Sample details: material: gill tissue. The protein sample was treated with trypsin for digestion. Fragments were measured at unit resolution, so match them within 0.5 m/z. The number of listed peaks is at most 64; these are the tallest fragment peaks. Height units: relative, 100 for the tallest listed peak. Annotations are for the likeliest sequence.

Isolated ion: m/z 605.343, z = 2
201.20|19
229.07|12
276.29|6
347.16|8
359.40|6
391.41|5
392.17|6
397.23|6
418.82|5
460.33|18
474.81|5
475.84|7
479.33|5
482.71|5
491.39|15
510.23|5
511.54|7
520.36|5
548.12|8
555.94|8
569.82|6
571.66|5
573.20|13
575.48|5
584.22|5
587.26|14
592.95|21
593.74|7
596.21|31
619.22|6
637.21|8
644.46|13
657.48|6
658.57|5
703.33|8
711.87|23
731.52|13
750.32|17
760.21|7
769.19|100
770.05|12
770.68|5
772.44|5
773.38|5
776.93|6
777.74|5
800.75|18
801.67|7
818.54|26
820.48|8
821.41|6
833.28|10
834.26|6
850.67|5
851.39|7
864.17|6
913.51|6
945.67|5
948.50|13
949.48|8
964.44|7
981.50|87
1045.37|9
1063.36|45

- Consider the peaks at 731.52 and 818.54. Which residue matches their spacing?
  The residue matching the gap of 87.02 is serine (S), residue mass 87.03.

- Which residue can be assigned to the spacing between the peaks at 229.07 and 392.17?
  The residue matching the gap of 163.10 is tyrosine (Y), residue mass 163.06.

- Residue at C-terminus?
  That is lysine (K).

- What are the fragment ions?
  - y3, 359.40
- y4, 460.33
- y5, 573.20
- y6, 644.46
- y7, 731.52
- y8, 818.54
- y9, 981.50
- y9++, 491.39
- b2, 229.07
- b3, 392.17
- b4, 479.33
- b6, 637.21
- b7, 750.32
- b8, 851.39
- b10, 1063.36
- b6-H2O, 619.22
- b8-H2O, 833.28
- b10-H2O, 1045.37
- a2, 201.20
- prec-H2O++, 596.21
- b8-H2O iso1, 834.26

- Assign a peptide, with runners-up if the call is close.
  DIYSSAITLVK (99%)